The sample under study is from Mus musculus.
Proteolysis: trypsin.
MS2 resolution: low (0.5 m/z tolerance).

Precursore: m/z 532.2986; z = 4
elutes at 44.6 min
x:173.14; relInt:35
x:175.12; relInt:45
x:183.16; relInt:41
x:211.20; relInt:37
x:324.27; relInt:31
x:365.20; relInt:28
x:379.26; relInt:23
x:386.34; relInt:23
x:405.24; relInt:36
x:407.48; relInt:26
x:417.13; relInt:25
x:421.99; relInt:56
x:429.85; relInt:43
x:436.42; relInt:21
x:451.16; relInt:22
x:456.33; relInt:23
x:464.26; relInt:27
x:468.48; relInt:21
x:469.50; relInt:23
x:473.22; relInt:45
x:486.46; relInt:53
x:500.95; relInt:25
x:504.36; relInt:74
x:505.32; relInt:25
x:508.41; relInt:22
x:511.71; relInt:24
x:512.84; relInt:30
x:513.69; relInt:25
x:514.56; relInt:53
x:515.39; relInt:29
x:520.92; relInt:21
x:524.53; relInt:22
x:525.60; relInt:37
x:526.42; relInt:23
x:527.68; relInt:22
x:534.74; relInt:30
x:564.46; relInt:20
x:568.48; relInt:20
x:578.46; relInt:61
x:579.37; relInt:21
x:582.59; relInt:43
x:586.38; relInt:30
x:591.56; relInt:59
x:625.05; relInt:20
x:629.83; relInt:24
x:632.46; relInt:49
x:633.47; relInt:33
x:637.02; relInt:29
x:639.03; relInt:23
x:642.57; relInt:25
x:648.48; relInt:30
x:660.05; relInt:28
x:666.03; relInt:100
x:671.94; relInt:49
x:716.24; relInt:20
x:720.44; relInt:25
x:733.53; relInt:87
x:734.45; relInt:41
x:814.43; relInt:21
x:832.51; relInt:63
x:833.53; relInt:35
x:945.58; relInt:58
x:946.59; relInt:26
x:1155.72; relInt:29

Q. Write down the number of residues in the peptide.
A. Residue count: 19.

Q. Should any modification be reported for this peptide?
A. The answer is no.

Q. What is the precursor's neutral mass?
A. Take the m/z, subtract 1.00728, multiply what remains by 4, and you get 2125.165 Da.

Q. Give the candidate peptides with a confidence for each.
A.
- ISGGRDFHTPIIVTKVTER | 99%

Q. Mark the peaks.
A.
- 173.14: a2
- 175.12: y1
- 183.16: b2-H2O
- 405.24: y3
- 486.46: b9²⁺
- 504.36: y4
- 505.32: y4 isotope
- 514.56: y13³⁺
- 520.92: y9-H2O²⁺
- 534.74: b10²⁺
- 578.46: y10²⁺
- 586.38: b6
- 591.56: b11²⁺
- 632.46: y5
- 639.03: b12-H2O²⁺
- 671.94: y18³⁺
- 733.53: y6
- 734.45: y6 isotope
- 814.43: y7-H2O
- 832.51: y7
- 833.53: y7 isotope
- 945.58: y8
- 946.59: y8 isotope
- 1155.72: y10

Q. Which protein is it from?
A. PDZ and LIM domain protein 2 (Pdlim2, Q8R1G6), residues 17 to 35.

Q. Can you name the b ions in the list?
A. b6, b9, b10 and b11.

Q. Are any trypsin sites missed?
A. Cleavage was missed after R5 and K15, for a total of 2.